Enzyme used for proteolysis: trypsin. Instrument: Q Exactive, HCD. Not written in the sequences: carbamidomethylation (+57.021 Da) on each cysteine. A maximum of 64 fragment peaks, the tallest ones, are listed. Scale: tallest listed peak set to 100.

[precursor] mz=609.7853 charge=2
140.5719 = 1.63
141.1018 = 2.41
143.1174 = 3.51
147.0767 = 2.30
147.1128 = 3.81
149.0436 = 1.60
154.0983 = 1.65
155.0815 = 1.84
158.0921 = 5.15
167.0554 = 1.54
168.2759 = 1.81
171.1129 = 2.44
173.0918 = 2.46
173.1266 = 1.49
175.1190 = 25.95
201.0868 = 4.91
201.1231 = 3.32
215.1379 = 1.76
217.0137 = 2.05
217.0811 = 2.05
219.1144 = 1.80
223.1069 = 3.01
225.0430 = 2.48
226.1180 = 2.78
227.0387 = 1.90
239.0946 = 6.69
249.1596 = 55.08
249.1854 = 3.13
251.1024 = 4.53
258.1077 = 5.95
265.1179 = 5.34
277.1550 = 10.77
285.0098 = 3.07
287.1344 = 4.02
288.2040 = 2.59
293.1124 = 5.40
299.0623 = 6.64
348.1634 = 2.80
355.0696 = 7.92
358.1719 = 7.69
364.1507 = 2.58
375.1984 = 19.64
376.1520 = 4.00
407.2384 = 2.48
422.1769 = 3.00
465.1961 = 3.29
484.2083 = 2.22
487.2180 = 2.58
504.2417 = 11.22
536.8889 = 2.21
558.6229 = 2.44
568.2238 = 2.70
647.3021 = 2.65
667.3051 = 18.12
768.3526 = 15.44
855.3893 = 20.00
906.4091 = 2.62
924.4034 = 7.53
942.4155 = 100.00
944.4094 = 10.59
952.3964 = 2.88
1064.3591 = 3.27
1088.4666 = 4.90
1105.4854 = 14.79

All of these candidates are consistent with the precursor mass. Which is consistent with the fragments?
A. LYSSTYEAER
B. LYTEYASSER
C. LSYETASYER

Choice A, LYSSTYEAER. The b and y ions that match come to 9 for A, 4 for B and 4 for C.

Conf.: 99%
Annotation: 158.09 [y1-17], 173.09 [int(EA-28)], 175.12 [y1], 201.09 [int(EA)], 223.11 [int(YS-28)], 249.16 [a2], 251.10 [int(YS)], 265.12 [int(TY)], 277.16 [b2], 287.13 [y2-17], 293.11 [int(YE)], 358.17 [y3-17], 364.15 [int(YEA)], 375.20 [y3], 465.20 [int(TYEA)], 487.22 [y4-17], 504.24 [y4], 667.31 [y5], 768.35 [y6], 855.39 [y7], 924.40 [y8-18], 942.42 [y8], 1105.49 [y9]